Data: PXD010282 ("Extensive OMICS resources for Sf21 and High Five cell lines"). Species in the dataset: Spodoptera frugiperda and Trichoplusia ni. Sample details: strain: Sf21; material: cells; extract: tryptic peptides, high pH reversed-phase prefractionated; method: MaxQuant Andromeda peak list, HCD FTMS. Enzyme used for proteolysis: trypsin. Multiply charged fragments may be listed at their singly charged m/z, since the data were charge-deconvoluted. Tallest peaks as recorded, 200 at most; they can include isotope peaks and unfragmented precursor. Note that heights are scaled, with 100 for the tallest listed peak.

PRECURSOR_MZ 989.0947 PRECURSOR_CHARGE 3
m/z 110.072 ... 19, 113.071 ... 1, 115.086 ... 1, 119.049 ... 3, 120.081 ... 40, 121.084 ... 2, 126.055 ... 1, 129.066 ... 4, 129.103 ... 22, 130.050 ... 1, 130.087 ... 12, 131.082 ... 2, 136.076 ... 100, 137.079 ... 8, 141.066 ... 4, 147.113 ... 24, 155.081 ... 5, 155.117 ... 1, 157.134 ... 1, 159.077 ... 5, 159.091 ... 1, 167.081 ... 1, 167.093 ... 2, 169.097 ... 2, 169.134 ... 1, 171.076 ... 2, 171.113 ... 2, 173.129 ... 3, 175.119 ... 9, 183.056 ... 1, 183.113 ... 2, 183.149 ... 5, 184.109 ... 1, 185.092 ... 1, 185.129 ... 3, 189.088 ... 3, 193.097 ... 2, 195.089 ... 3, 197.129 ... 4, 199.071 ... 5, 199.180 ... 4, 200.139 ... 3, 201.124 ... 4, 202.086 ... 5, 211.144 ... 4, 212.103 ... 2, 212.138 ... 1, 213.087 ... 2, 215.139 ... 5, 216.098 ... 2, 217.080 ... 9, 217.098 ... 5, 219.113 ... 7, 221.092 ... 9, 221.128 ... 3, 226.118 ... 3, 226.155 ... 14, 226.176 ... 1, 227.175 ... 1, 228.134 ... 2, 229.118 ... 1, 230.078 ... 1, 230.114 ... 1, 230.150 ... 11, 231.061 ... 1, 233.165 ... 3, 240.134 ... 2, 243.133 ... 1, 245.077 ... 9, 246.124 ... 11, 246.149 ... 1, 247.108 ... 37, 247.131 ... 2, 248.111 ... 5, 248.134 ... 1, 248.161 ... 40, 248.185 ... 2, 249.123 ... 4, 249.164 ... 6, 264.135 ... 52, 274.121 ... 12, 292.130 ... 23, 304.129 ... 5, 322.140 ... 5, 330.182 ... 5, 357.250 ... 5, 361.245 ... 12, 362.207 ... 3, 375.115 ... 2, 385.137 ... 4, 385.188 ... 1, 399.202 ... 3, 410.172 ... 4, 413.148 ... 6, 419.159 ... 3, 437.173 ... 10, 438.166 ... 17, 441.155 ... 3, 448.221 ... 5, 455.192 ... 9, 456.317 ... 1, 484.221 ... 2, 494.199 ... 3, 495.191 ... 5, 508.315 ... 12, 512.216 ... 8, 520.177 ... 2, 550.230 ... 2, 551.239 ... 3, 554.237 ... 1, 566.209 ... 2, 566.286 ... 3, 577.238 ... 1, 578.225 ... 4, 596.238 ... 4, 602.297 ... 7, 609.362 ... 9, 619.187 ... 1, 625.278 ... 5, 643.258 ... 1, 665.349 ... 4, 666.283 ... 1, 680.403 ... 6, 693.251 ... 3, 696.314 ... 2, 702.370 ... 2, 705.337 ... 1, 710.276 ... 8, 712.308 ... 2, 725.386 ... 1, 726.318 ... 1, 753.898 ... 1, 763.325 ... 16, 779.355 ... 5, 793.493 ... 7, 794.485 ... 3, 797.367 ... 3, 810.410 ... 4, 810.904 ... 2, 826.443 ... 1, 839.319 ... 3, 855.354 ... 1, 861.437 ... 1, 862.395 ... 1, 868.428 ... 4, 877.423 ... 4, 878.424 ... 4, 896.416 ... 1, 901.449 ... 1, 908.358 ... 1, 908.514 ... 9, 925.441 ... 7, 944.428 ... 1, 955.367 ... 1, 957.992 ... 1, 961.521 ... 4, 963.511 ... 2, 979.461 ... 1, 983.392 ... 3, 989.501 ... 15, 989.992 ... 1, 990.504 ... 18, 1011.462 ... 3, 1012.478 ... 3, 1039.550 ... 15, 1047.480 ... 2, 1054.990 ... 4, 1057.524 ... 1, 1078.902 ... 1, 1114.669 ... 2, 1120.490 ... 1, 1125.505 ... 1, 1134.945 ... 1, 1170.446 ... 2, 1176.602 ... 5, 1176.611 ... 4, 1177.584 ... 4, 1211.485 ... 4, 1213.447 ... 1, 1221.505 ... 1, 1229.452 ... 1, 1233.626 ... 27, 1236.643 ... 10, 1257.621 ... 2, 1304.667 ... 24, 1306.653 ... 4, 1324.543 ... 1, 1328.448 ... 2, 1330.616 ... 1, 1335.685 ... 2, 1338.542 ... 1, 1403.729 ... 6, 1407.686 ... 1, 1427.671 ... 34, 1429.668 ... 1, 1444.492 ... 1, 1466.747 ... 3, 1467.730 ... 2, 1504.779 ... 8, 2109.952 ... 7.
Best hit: QYYGTDESGDDDN[Deamidated]TVAGHMDLATFITK - 0.98
Mods: deamidation on N13 | Backbone bonds with an ion: 20 of 26 | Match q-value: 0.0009 | Species: Spodoptera frugiperda | Neutral mass: 2964.262 Da
Peak labels: 147.113 = y1 +K, 248.161 = y2 +T, 361.245 = y3 +I, 508.315 = y4 +F, 609.362 = y5 +T, 680.403 = y6 +A, 908.514 = y8 +DL, 1039.550 = y9 +M, 1176.611 = y10 +H, 1233.626 = y11 +G, 1304.667 = y12 +A, 1403.729 = y13 +V, 702.370 = y13++, 1504.779 = y14 +T, 810.410 = y15++ +N[Deamidated], 925.441 = y17++ +DD, 1011.462 = y19++ +GD, 1054.990 = y20++ +S, 292.130 = b2 +QY, 455.192 = b3 +Y, 512.216 = b4 +G, 129.103 = y1-H2O, 130.087 = y1-NH3, 230.150 = y2-H2O, 246.149 = y4-NH3++, 274.121 = b2-H2O, 438.166 = b3-NH3, 494.199 = b4-H2O, 495.191 = b4-NH3, 596.238 = b5-NH3, 710.276 = b6-H2O, 839.319 = b7-H2O, 1328.448 = b12-H2O, 1170.446 = b22-NH3++, 264.135 = a2, 484.221 = a4, 129.066 = internal-AG, 131.082 = internal-GT-CO, 141.066 = internal-GT-H2O, 157.134 = internal-LA-CO, 159.077 = internal-GT, 167.093 = internal-GH-CO, 171.113 = internal-VA, 173.129 = internal-TV-CO, 183.113 = internal-TV-H2O, 185.129 = internal-LA, 193.097 = internal-YG-CO, 195.089 = internal-GH, 197.129 = internal-IT-H2O, 201.124 = internal-TV, 215.139 = internal-IT, 221.092 = internal-YG, 221.128 = internal-TF-CO, 228.134 = internal-VAG, 229.118 = internal-DL, 231.061 = internal-DD, 245.077 = internal-DE, 249.123 = internal-TF, 304.129 = internal-YGT-H2O, 322.140 = internal-YGT, 362.207 = internal-TFI, 375.115 = internal-SGDD, 441.155 = internal-GHMD, 110.072 = imm H, 120.081 = imm F, 136.076 = imm Y, 121.084 = imm F 13C, 137.079 = imm Y 13C, 249.164 = y2 13C